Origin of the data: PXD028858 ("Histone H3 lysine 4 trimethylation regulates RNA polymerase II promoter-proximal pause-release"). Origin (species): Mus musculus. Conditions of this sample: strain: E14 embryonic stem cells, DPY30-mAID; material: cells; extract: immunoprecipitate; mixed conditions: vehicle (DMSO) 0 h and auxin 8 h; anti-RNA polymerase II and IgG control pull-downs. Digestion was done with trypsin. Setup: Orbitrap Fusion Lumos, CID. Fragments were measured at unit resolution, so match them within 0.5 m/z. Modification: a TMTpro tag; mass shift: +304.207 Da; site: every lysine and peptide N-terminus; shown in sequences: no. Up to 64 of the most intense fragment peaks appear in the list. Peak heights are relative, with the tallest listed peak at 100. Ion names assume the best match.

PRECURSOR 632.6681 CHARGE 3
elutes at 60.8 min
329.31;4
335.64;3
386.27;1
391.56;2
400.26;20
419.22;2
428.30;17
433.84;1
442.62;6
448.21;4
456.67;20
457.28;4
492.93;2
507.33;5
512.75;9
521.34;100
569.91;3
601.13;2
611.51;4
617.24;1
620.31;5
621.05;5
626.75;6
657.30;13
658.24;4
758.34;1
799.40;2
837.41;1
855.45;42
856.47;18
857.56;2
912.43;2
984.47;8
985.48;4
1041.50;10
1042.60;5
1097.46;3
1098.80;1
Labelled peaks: 657.30 (y6+), 329.31 (y6++), 758.34 (y7+ +T), 855.45 (y8+ +P), 428.30 (y8++), 984.47 (y9+ +E), 1097.46 (y10+ +L), 335.64 (b3++ +HNN), 799.40 (b4+ +E), 400.26 (b4++), 912.43 (b5+ +L), 456.67 (b5++), 1041.50 (b6+ +E), 521.34 (b6++), 569.91 (b7++ +P), 620.31 (b8++ +T), 611.51 (b8-H2O++), 626.75 (prec-H2O+++), 658.24 (y6+ 13C), 856.47 (y8+ 13C), 985.48 (y9+ 13C), 1042.60 (b6+ 13C)
Best match: HNNELEPTPGNTLR, confident
Mods: only the fixed ones
Chemical formula: C74[13C]7H131N23[15N]2O27
Precursor error: +0.2 ppm
Matched intensity: 86%
Bond coverage: 6 of 13
Organism: Mus musculus
Termini: one end was not made by the enzyme
Order not fixed by the main ion series: H1-N3, P9-R14